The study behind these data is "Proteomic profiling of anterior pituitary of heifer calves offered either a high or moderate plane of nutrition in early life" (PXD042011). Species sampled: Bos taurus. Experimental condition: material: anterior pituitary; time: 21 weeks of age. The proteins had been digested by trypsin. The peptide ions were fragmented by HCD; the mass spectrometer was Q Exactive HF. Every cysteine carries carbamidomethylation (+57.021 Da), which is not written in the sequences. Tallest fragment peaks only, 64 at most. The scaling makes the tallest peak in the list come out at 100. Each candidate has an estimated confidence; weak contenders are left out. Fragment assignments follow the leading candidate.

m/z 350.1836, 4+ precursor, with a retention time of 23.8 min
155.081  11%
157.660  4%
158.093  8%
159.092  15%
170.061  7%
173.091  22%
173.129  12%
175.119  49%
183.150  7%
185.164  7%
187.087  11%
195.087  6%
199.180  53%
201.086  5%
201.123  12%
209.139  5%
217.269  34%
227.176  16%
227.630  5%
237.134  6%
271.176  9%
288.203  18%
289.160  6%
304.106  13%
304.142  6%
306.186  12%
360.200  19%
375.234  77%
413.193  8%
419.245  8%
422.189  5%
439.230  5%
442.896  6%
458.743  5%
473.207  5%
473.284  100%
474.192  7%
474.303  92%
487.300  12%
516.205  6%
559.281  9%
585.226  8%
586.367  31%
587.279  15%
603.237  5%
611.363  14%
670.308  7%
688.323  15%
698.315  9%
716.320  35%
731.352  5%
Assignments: 175.119 [y1], 288.203 [y2], 375.234 [y3], 474.303 [y4], 611.363 [y5], 306.186 [y5++], 442.896 [y11+++], 201.086 [b2], 158.093 [y1-NH3], 271.176 [y2-NH3], 173.091 [a2], 474.192 [internal-DRDS], 516.205 [internal-EDRD]
Suggested sequence: AEDRDSLHVSLR
Confidence: 0.99
Explained intensity: 37%
Backbone bonds with an ion: 7 of 11
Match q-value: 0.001
Protein match: FRAS1-related extracellular matrix protein 2 (FREM2, F1MFH3)
Location: 1686-1697
Protein's organism: Bos taurus